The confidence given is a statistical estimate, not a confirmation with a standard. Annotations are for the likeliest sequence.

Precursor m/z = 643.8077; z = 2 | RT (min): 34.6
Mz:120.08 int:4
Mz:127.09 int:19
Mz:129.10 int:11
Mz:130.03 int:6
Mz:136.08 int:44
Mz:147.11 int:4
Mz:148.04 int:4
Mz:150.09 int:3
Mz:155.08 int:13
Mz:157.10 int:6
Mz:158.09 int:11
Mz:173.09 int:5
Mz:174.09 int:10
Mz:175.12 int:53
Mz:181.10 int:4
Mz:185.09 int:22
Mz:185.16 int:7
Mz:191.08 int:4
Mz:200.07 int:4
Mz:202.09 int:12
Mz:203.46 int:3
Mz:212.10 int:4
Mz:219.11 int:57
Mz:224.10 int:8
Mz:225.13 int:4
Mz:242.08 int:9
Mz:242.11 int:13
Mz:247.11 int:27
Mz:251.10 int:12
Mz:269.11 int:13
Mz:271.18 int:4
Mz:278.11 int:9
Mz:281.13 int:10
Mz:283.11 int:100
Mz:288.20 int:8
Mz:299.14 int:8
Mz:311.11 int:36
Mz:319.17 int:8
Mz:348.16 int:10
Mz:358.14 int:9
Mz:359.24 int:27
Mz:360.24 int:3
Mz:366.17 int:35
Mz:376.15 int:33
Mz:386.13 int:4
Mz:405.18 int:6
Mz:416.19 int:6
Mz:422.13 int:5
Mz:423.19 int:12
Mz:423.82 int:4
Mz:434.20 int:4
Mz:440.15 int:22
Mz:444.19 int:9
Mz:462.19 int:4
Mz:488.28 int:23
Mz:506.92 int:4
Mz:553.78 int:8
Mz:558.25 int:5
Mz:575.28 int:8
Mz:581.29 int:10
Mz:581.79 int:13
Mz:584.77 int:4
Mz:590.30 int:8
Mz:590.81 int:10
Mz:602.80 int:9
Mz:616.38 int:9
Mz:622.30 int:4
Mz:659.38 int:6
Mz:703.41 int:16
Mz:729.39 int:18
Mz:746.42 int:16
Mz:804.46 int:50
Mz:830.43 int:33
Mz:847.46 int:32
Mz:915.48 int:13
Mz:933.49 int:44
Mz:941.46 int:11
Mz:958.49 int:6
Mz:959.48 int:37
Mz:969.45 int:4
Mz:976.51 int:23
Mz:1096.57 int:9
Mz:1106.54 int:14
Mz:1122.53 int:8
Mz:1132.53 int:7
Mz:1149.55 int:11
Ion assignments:
- y1, 175.12
- y2, 288.20
- y3, 359.24
- y4, 488.28
- y5, 659.38
- y6, 746.42
- y7, 847.46
- y8, 976.51
- b2, 311.11
- b3, 440.15
- y1-NH3, 158.09
- y2-NH3, 271.18
- y6-NH3, 729.39
- y7-NH3, 830.43
- y8-H2O, 958.49
- y8-NH3, 959.48
- y9-NH3, 1122.53
- b2-CH4SO, 247.11
- b3-CH4SO, 376.15
- a2, 283.11
- imm. Y, 136.08
Call: M(ox)YETSK(carb)EALR
Match probability: 0.90
Next best: nothing close
Molecular formula: C53H87N15O20S | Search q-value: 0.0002 | Residues whose order the peaks leave open: M1-Y2

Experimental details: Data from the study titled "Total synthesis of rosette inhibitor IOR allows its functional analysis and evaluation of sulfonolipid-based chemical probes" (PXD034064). Digestion protease: trypsin.